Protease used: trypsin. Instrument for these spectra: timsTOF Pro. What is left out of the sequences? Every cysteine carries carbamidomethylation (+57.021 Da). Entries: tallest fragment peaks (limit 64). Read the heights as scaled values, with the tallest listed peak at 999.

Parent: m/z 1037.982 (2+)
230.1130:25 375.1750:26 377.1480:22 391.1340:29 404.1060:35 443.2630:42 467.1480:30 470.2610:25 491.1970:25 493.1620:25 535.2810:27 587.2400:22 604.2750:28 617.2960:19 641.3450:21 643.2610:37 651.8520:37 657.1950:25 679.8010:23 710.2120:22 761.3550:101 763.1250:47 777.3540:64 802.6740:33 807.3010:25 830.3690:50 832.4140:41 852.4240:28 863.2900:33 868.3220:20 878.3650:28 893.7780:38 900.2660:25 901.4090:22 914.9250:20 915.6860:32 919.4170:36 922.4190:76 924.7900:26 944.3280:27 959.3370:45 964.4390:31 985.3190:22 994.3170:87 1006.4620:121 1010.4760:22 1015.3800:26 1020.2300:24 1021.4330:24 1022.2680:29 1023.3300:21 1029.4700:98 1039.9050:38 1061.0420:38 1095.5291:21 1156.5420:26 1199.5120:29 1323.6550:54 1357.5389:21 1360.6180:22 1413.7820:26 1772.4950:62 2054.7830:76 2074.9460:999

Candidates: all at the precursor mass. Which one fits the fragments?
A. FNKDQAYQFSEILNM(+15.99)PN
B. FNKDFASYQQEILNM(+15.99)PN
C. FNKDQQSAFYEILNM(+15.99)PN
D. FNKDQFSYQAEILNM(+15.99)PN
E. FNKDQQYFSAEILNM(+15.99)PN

FNKDQQSAFYEILNM(+15.99)PN (C). Matched b and y ions per candidate: 6 for A, 6 for B, 9 for C, 6 for D and 7 for E.

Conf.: confident
Explained peaks:
y2 230.1130
y3 377.1480
y4 491.1970
y5-NH3 587.2400
y5 604.2750
b11++ 679.8010
b6 761.3550
b7-H2O 830.3690
b8-H2O 901.4090
b15-NH3++ 914.9250
b8 919.4170
y16++ 964.4390
precursor-NH3++ 1029.4700
y9 1156.5420
precursor 2074.9460